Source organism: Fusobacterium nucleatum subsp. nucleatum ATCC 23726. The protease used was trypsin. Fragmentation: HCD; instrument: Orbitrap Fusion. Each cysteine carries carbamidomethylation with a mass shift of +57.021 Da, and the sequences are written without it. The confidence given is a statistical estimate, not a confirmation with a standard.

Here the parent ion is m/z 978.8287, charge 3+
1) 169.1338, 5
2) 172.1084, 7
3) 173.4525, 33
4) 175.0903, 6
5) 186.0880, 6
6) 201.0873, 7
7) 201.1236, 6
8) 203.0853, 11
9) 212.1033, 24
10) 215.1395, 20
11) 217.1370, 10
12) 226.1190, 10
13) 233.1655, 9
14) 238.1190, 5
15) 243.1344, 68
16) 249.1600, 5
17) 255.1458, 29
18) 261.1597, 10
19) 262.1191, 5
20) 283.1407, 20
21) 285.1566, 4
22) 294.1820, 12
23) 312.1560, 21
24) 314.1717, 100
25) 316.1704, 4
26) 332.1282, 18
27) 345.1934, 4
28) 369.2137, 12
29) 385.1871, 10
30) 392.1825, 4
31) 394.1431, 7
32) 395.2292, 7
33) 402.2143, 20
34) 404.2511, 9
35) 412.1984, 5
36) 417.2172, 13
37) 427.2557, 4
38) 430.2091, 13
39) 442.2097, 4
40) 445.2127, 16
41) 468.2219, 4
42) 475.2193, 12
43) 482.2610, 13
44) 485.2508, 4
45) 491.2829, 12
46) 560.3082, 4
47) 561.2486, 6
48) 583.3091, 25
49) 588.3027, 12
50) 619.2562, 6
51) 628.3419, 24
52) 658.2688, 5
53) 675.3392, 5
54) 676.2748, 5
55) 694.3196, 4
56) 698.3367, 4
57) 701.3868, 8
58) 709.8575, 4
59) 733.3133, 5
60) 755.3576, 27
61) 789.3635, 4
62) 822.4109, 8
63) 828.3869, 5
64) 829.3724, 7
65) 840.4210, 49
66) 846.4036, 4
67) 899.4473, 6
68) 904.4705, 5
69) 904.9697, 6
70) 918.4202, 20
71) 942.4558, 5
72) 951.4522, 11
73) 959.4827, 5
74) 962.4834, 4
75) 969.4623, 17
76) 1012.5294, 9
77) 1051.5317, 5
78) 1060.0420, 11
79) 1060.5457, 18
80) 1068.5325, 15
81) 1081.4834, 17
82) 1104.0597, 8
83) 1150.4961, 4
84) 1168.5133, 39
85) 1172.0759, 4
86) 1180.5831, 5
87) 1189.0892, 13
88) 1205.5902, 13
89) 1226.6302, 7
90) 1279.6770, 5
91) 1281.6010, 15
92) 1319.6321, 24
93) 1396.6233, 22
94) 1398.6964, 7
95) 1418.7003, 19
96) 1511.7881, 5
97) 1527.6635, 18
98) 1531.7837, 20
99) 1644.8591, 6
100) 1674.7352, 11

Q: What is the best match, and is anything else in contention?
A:
1. IEAMIGNSPVDYIIVNHVEPDHSGSIK	0.99

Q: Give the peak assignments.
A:
| m/z | ion |
|---|---|
| 404.2511 | y4 |
| 491.2829 | y5 |
| 628.3419 | y6 |
| 840.4210 | y8 |
| 969.4623 | y9 |
| 1068.5325 | y10 |
| 1205.5902 | y11 |
| 1319.6321 | y12 |
| 1418.7003 | y13 |
| 709.8575 | y13++ |
| 1531.7837 | y14 |
| 1644.8591 | y15 |
| 904.4705 | y16++ |
| 1060.0420 | y19++ |
| 1189.0892 | y22++ |
| 243.1344 | b2 |
| 314.1717 | b3 |
| 445.2127 | b4 |
| 822.4109 | y8-H2O |
| 412.1984 | y8-NH3++ |
| 951.4522 | y9-H2O |
| 1051.5317 | y19-NH3++ |
| 1180.5831 | y22-NH3++ |
| 215.1395 | a2 |
| 417.2172 | a4 |
| 285.1566 | IGN internal |
| 312.1560 | PVD internal |
| 316.1704 | AMI internal |
| 332.1282 | EAM internal |
| 392.1825 | DYI internal |
| 475.2193 | PVDY internal |
| 588.3027 | PVDYI internal |
| 701.3868 | PVDYII internal |
| 904.9697 | y16++ 13C |
| 1060.5457 | y19++ 13C |
Likely co-fragmented peptide: GPGAFMDISYYGDTSTFK, charge 2, m/z 978.94; its peaks: b3 212.1033, b4 283.1407, y2 294.1820, y3 395.2292, b5 430.2091, y4 482.2610, b6 561.2486, y5 583.3091, b7 676.2748, y6 698.3367, y7 755.3576, b8 789.3635, y8 918.4202, y9 1081.4834, y10 1168.5133, y11 1281.6010, y12 1396.6233, y13 1527.6635, y14 1674.7352